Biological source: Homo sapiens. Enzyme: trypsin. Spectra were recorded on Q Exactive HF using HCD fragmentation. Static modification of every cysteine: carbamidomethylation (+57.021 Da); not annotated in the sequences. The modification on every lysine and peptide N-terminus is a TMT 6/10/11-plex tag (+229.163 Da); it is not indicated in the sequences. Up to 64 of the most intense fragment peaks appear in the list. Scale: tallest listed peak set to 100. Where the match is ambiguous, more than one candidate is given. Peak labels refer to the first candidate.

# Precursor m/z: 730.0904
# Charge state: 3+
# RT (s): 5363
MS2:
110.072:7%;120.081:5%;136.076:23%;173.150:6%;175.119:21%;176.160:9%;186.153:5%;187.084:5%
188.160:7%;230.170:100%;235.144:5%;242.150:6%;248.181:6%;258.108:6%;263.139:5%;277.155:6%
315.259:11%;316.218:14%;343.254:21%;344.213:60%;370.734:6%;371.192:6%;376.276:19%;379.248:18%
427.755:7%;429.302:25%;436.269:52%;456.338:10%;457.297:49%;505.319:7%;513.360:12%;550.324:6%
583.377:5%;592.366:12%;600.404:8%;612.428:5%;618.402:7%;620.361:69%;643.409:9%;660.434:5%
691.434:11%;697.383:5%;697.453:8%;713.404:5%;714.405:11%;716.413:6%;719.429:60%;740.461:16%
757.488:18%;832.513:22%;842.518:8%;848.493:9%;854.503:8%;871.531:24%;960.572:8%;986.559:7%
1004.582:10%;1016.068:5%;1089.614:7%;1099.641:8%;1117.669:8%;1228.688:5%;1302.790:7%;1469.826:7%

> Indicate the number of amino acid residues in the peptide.
15 amino acid residues.

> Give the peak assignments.
y(1) +R 175.119 | y(4) +GAK 660.434 | y(5) +P 757.488 | y(5)^2 379.248 | y(6) +N 871.531 | y(6)^2 436.269 | y(7) +D 986.559 | y(8) +L 1099.641 | y(8)^2 550.324 | y(9) +E 1228.688 | y(11) +LQ 1469.826 | b(1) +N 344.213 | b(2) +I 457.297 | b(3) +Y 620.361 | b(4) +V 719.429 | b(5) +L 832.513 | b(6) +Q 960.572 | b(7) +E 1089.614 | y(4)-NH3 643.409 | y(5)-NH3 740.461 | y(5)-NH3^2 370.734 | y(6)-NH3 854.503 | y(6)-NH3^2 427.755 | a(1) 316.218 | a(2) 429.302 | a(3) 592.366 | a(4) 691.434 | internal YV-CO 235.144 | internal LQ 242.150 | internal QE 258.108 | internal YV 263.139 | internal IY 277.155 | internal LQE 371.192 | internal PGAK 583.377 | imm(Y) 136.076 | intact tag 230.170

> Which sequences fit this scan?
1. NIYVLQELDNPGAKR: 99%

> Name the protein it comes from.
X-ray repair cross-complementing protein 6 (XRCC6, P12956), residues 101 to 115.